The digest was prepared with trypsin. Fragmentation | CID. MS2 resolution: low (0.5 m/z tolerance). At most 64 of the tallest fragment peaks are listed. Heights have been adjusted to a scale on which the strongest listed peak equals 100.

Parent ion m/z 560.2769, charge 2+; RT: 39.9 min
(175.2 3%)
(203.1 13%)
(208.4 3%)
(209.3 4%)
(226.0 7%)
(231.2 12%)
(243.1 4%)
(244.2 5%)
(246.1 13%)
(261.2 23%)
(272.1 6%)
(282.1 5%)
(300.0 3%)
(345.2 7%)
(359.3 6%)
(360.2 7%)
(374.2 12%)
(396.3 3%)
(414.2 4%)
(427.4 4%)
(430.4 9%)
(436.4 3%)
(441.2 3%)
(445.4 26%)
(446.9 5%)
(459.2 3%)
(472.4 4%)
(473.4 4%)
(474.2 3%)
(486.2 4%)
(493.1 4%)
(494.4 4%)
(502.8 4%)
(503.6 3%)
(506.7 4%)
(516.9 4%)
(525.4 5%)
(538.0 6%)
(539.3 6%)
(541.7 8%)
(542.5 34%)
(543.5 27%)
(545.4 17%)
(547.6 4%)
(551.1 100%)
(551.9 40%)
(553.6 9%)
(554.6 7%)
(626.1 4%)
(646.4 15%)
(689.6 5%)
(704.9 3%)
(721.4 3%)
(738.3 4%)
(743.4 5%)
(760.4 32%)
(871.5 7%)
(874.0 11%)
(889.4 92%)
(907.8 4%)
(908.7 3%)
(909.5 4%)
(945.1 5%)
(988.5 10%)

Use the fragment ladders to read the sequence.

For the precursor at m/z 560.2769 in charge state 2+, the neutral mass is 1118.539 Da.

y fragments, read from the C-terminus, starting with one water and one proton (19.018):
y1 175.2: +156.2 = R
y2 246.1: +70.9 = A
y3 359.3: +113.2 = L/I
y4 430.4: +71.1 = A
y5 545.4: +115.0 = D
y6 646.4: +101.0 = T
y7 760.4: +114.0 = N
y8 889.4: +129.0 = E
y9 988.5: +99.1 = V
Mass difference, last y ion to MH+: 131.0 = M

Stepping through the b ions from the N-terminus, beginning from a proton (1.007):
b2 231.2: +230.2 = possibly D + D, or E + T, or M + V
b3 360.2: +129.0 = E

MVENTDAIAR is the matched peptide, and its calculated mass is 1118.539 Da. Note that the steps do not separate L from I.

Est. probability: 0.99
Ion assignments: 551.1 = p-H2O++; 889.4 = y8+; 760.4 = y7+; 445.4 = y8++; 545.4 = y5+; 646.4 = y6+; 246.1 = y2+; 203.1 = a2+; 231.2 = b2+; 988.5 = y9+; 430.4 = y4+; 871.5 = y8-H2O+; 360.2 = b3+; 359.3 = y3+; 175.2 = y1+